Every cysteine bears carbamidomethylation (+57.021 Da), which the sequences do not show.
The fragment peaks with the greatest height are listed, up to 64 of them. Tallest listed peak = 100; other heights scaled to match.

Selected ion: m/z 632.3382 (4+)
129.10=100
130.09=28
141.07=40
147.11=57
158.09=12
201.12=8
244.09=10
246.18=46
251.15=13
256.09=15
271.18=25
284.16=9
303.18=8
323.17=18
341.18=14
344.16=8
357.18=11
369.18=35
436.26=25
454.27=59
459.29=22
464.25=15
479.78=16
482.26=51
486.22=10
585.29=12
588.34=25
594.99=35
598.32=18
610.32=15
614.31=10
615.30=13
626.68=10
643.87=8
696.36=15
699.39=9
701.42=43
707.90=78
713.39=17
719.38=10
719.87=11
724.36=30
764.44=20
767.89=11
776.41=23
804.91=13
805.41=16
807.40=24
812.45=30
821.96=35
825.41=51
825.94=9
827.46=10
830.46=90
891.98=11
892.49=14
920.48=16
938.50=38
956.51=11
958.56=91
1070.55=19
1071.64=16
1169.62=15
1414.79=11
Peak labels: 147.11 y(1) +K; 246.18 y(2) +V; 459.29 y(4) +NV; 588.34 y(5) +E; 701.42 y(6) +I; 830.46 y(7) +E; 958.56 y(8) +K; 479.78 y(8)^2; 1071.64 y(9) +L; 643.87 y(11)^2 +NT; 1414.79 y(13) +GA; 707.90 y(13)^2; 764.44 y(14)^2 +I; 821.96 y(15)^2 +D; 129.10 y(1)-H2O; 130.09 y(1)-NH3; 812.45 y(7)-H2O; 699.39 y(13)-NH3^2; 244.09 internal EN; 344.16 internal GANT; 357.18 internal IEN; 486.22 internal EIEN
Putative IDs: {"IPEN[Deamidated]KIGMDIGANTLKEIENVVK": 0.80, "IPENKIGMDIGANTLKEIENVVK isolated at M+1": 0.05}
The 1 Da shift has two readings: isotope or deamidation.
Observed mass: 2525.324 Da

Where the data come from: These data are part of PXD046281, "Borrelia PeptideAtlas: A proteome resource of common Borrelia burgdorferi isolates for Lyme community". The sample was obtained from Borreliella burgdorferi. Sample conditions: run type: fraction series; strain: B31-5A4; extract: total proteome, high pH reversed-phase fractionation; fraction: fraction 7.